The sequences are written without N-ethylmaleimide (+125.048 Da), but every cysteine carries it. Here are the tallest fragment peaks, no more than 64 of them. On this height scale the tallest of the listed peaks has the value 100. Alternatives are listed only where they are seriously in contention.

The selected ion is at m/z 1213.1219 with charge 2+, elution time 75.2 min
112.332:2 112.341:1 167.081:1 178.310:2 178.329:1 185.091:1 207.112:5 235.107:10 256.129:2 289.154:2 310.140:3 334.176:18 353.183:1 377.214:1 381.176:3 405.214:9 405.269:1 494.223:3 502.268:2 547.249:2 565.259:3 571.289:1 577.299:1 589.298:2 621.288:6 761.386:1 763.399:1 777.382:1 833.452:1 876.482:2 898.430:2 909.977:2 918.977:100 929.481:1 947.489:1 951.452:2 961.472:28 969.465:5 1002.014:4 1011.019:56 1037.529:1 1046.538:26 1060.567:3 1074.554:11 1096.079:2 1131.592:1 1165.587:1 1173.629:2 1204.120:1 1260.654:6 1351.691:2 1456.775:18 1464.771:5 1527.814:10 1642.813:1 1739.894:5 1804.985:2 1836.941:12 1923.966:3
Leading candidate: SFVAPSPPDAPVSVLPSRPPASSY (0.99)
PTMs: none
Molecular formula: C111H169N27O34
Theoretical neutral mass: 2424.2325 Da
Error: -1.4 ppm
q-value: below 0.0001
Residues the ladder does not order: S1-F2, P8-D9, P11-V12, P16-S17, P19-Y24
Interpreted peaks:
112.332 2 none
112.341 1 none
167.081 1 int. PS-H2O
178.310 2 none
178.329 1 none
185.091 1 int. PS
207.112 5 a2
235.107 10 b2
256.129 2 int. APS
289.154 2 none
310.140 3 int. PPD
334.176 18 b3
353.183 1 int. APSP
377.214 1 none
381.176 3 int. PPDA
405.214 9 b4
405.269 1 none
494.223 3 int. PSPPD
502.268 2 b5
547.249 2 none
565.259 3 int. PSPPDA
571.289 1 b6-H2O
577.299 1 int. PPDAPV
589.298 2 b6
621.288 6 y6
761.386 1 none
763.399 1 none
777.382 1 y7
833.452 1 none
876.482 2 none
898.430 2 b9
909.977 2 y18-H2O^2
918.977 100 y18^2
929.481 1 none
947.489 1 none
951.452 2 b10-H2O
961.472 28 y9
969.465 5 b10
1002.014 4 y20-H2O^2
1011.019 56 y20^2
1037.529 1 y21-H2O^2
1046.538 26 y21^2
1060.567 3 none
1074.554 11 y10
1096.079 2 y22^2
1131.592 1 none
1165.587 1 b12
1173.629 2 y11
1204.120 1 p-H2O^2
1260.654 6 y12
1351.691 2 b14
1456.775 18 y14
1464.771 5 b15
1527.814 10 y15
1642.813 1 none
1739.894 5 y17
1804.985 2 none
1836.941 12 y18
1923.966 3 y19

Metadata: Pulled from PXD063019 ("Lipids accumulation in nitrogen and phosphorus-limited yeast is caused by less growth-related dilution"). Organisms in this study: Yarrowia lipolytica and Rhodotorula toruloides. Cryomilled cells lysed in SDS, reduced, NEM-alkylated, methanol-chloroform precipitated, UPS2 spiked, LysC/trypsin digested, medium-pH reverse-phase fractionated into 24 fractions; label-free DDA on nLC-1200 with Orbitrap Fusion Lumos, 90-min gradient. The peptides result from digestion with trypsin. These are HCD spectra.